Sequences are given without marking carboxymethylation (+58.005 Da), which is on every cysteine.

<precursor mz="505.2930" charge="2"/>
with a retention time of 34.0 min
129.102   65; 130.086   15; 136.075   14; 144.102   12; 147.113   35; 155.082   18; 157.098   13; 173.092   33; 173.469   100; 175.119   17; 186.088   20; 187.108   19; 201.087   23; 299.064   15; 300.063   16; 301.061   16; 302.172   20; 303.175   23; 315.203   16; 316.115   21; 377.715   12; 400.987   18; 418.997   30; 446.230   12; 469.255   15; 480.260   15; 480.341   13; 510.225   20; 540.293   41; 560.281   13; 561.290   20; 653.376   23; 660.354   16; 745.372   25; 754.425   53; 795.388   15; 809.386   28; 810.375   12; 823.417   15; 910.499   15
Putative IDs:
- VGVTLAGHQK [almost certain, 99%]
Modifications: none | Formula: C44H76N14O13 | Calculated monoisotopic mass: 1008.5716 Da | Error: -0.2 ppm | Explained intensity: 29% | Bonds covered: 6 of 9 | Protein match: Ephrin type-B receptor 2 (EPHB2, P29323) | Position in protein: 956-965 | Observed mass: 1008.571 Da | Order not shown by the fragments: V1-G2, G7-Q9
Peak annotations:
129.102   65 "a2"; 130.086   15 "y1-NH3"; 136.075   14 "none"; 144.102   12 "none"; 147.113   35 "y1"; 155.082   18 "none"; 157.098   13 "b2"; 173.092   33 "none"; 173.469   100 "none"; 175.119   17 "none"; 186.088   20 "none"; 187.108   19 "none"; 201.087   23 "none"; 299.064   15 "none"; 300.063   16 "none"; 301.061   16 "none"; 302.172   20 "none"; 303.175   23 "none"; 315.203   16 "none"; 316.115   21 "none"; 377.715   12 "y7++"; 400.987   18 "none"; 418.997   30 "none"; 446.230   12 "none"; 469.255   15 "y4"; 480.260   15 "none"; 480.341   13 "none"; 510.225   20 "none"; 540.293   41 "y5"; 560.281   13 "none"; 561.290   20 "none"; 653.376   23 "y6"; 660.354   16 "none"; 745.372   25 "none"; 754.425   53 "y7"; 795.388   15 "none"; 809.386   28 "none"; 810.375   12 "none"; 823.417   15 "none"; 910.499   15 "none"

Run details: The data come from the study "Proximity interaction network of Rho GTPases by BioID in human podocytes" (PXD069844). Organism of origin: Homo sapiens. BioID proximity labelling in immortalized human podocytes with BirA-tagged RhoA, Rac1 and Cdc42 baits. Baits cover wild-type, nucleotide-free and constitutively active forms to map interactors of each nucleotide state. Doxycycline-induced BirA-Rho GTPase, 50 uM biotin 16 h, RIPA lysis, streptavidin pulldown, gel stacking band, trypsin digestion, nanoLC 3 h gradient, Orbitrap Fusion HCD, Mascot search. Conditions of this sample: material: immortalized podocytes, streptavidin pulldown; treatment: BioID bait Cdc42; genotype: wild type. The proteins were cleaved with trypsin. The instrument in this experiment was Orbitrap Fusion.